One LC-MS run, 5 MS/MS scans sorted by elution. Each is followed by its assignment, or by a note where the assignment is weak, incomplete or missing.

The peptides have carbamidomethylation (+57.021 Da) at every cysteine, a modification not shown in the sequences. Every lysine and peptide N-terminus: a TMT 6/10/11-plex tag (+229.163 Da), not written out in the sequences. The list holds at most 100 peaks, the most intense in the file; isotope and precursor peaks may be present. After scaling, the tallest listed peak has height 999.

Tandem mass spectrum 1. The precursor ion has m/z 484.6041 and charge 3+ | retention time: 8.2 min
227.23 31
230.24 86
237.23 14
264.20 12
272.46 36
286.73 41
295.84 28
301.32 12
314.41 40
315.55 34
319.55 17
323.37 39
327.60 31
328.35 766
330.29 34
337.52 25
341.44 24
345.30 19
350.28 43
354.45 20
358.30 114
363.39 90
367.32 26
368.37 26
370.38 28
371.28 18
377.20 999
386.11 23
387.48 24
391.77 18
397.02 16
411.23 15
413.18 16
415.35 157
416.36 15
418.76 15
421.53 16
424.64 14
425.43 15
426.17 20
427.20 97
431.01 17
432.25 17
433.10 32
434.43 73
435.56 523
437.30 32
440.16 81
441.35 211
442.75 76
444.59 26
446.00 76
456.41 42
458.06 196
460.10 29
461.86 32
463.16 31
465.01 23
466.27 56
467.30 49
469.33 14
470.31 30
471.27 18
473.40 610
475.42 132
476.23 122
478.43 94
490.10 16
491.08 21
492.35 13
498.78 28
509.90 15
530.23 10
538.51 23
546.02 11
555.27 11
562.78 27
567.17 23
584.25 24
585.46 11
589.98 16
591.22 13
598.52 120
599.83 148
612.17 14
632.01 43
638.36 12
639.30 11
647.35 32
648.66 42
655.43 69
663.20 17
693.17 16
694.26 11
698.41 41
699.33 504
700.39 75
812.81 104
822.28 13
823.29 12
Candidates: unidentified

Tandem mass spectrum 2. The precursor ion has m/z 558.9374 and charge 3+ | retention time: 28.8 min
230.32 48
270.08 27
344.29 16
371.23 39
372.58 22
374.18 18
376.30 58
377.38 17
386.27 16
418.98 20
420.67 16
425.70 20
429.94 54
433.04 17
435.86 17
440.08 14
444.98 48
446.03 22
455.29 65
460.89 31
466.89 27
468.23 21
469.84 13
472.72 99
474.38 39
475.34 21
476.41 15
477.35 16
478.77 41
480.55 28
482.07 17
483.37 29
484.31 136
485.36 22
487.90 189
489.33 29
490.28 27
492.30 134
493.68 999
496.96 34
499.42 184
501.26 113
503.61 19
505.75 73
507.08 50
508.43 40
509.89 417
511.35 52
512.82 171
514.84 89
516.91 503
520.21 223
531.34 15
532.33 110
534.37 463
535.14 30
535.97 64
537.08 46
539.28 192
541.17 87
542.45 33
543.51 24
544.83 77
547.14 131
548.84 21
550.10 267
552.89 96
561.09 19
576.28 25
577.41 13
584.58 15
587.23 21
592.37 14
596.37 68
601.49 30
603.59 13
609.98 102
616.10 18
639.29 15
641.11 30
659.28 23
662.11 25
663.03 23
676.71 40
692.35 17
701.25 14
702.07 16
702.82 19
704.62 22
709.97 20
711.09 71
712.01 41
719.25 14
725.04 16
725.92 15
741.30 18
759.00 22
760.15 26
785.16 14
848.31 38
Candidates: unidentified

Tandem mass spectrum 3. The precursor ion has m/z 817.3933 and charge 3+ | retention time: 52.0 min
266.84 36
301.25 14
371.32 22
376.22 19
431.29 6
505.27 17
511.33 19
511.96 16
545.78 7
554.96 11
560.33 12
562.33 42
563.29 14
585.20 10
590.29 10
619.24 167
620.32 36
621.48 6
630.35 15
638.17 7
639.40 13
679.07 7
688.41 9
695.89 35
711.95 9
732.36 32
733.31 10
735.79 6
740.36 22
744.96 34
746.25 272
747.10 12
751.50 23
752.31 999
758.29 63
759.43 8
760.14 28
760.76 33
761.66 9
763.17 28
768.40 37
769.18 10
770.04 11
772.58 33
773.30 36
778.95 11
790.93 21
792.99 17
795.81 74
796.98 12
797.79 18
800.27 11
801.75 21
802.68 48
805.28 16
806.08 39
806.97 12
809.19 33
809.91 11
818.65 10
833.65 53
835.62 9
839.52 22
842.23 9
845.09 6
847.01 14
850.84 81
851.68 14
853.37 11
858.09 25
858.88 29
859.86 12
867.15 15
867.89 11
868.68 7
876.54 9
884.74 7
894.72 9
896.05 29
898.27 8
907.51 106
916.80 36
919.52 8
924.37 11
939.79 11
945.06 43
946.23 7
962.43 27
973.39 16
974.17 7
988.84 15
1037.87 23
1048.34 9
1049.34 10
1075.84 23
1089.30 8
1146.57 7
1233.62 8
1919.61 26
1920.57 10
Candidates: {"AS[Phospho]QSRPNS[Phospho]SALETLGGEK": 0.50, "ASQS[Phospho]RPNS[Phospho]SALETLGGEK": 0.30, "AS[Phospho]QSRPNSS[Phospho]ALETLGGEK": 0.05, "ASQS[Phospho]RPNSS[Phospho]ALETLGGEK": 0.05}
The site of the modification is ambiguous.
Organism: Homo sapiens
Ions assigned (best match): b5-H3PO4++ = 371.32, y3 = 562.33, y3 iso1 = 563.29, y4 = 619.24, y4 iso1 = 620.32, b11-H3PO4++ = 695.89, y5 = 732.36, y5 iso1 = 733.31, b11++ = 744.96, y12++ = 758.29, b12-H3PO4++ = 760.76, b12++ = 809.19, y6 = 833.65, b5 = 839.52, b13-H2O++ = 850.84, b15-H3PO4++ = 896.05, b14-H2O++ = 907.51, b15++ = 945.06, y7 = 962.43, b17++ = 1037.87

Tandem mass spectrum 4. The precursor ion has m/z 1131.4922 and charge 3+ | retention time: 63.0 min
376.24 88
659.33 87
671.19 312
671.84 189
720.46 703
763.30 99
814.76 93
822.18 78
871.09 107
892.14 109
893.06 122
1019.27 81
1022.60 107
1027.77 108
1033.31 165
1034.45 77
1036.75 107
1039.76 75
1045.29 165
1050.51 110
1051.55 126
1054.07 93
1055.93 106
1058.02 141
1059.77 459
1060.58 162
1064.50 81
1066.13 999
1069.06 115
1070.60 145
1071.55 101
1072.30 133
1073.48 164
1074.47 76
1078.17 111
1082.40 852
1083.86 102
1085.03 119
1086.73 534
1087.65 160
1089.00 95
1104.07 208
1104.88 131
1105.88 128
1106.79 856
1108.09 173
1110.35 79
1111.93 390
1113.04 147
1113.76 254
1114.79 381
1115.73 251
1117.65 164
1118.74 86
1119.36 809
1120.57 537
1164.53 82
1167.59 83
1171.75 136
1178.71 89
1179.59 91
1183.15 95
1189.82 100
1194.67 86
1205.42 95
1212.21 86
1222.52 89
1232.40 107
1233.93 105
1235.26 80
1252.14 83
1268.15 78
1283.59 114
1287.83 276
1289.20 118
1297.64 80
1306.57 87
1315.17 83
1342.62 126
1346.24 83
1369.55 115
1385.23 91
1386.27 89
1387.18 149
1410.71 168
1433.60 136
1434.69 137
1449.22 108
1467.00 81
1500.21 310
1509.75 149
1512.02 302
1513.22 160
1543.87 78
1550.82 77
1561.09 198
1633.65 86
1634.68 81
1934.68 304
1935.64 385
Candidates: no confident match

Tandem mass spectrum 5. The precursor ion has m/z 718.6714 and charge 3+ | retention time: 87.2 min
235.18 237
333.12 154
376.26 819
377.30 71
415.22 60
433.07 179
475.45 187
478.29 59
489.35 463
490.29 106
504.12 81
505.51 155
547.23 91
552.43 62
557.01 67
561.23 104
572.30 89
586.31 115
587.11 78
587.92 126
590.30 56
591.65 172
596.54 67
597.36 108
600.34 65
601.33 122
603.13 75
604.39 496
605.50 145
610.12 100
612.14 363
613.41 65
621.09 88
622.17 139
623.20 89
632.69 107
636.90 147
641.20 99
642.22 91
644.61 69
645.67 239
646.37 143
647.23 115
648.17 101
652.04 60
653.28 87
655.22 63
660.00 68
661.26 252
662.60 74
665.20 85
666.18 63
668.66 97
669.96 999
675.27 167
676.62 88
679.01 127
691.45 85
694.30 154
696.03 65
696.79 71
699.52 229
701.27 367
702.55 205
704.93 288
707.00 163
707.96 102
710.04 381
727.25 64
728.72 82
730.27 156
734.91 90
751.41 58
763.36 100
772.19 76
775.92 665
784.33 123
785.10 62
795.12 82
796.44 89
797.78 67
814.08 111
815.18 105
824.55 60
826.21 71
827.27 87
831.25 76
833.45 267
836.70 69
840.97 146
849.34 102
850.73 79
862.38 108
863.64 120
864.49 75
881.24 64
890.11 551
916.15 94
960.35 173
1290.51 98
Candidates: {"S[Phospho]M[Oxidation]GETESGDAFLDLK": 0.95}
Organism: Homo sapiens
Ions assigned: y1 = 376.26, y1 iso1 = 377.30, b7-H3PO4++ = 475.45, y2 = 489.35, y2 iso1 = 490.29, b9-H3PO4++ = 561.23, b9-H2O++ or b3 = 601.33, y3 = 604.39, y3 iso1 = 605.50, b9++ = 610.12, b10-H2O++ = 636.90, b10++ = 645.67, y10++ = 662.60, b4 = 730.27, b12++ = 775.92, b13-H3PO4++ = 784.33, b5 = 831.25, b13++ = 833.45, b14-H3PO4++ = 840.97, b6-H3PO4 = 862.38, b14++ = 890.11, b6 = 960.35, b10 = 1290.51

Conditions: This one is from Homo sapiens. Sample details: strain: HEK293T; material: cells; extract: phosphopeptide enrichment (Fe-NTA); fraction: 4. Digestion: trypsin. The spectra come from Orbitrap Fusion Lumos, and fragmentation was by CID. Low-resolution MS/MS; allow 0.5 m/z on fragment masses.